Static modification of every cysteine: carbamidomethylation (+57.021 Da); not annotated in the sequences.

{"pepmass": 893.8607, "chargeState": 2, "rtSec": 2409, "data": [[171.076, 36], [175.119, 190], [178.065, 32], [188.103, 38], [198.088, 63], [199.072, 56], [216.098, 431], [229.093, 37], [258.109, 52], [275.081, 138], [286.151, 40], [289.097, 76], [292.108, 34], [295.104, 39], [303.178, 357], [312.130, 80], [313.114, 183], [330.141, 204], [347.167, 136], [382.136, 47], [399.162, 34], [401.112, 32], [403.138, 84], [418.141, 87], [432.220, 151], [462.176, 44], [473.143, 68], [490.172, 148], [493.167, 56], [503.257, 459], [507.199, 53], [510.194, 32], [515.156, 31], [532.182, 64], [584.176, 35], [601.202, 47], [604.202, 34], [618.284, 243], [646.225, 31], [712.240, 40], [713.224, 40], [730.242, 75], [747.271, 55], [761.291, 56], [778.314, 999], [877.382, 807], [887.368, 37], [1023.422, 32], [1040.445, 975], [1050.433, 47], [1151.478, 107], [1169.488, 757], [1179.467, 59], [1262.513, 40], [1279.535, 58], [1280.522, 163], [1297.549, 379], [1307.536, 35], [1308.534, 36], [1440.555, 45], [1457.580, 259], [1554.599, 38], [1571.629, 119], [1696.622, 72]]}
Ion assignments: 175.12 y1, 303.18 y2, 432.22 y3, 503.26 y4, 618.28 y5, 778.31 y6, 877.38 y7, 1040.45 y8, 1169.49 y9, 1297.55 y10, 1457.58 y11, 1571.63 y12, 216.10 b2, 330.14 b3, 490.17 b4, 747.27 b6, 286.15 y2-NH3, 761.29 y6-NH3, 1023.42 y8-NH3, 1151.48 y9-H2O, 1279.54 y10-H2O, 1280.52 y10-NH3, 1440.56 y11-NH3, 1554.60 y12-NH3, 198.09 b2-H2O, 199.07 b2-NH3, 312.13 b3-H2O, 313.11 b3-NH3, 473.14 b4-NH3, 601.20 b5-NH3, 730.24 b6-NH3, 188.10 a2, 462.18 a4, 229.09 int(NN), 258.11 int(QE), 275.08 int(NC), 289.10 int(CQ), 403.14 int(NCQ), 418.14 int(CQE), 532.18 int(NCQE)
Call: TNNCQEYVCDAEQR
Probability: 0.99
PTMs: only the fixed ones
Theoretical neutral mass: 1785.7046 Da
Bond coverage: 12 of 13
Source protein: Galactose-specific adhesin 170kD subunit, putative (EHI_042370, B1N559)
Position in protein: 535-548
Neutral mass: 1785.707 Da

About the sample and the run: Sample: Entamoeba histolytica HM-1:IMSS. The sample: strain: HM-1:IMSS; material: trophozoites; genotype: HA-EhRacM overexpression; treatment: DSP crosslinking; medium: BIS medium; extract: anti-HA co-immunoprecipitation eluate. The digesting enzyme was trypsin. Instrument of acquisition: Orbitrap Fusion Lumos.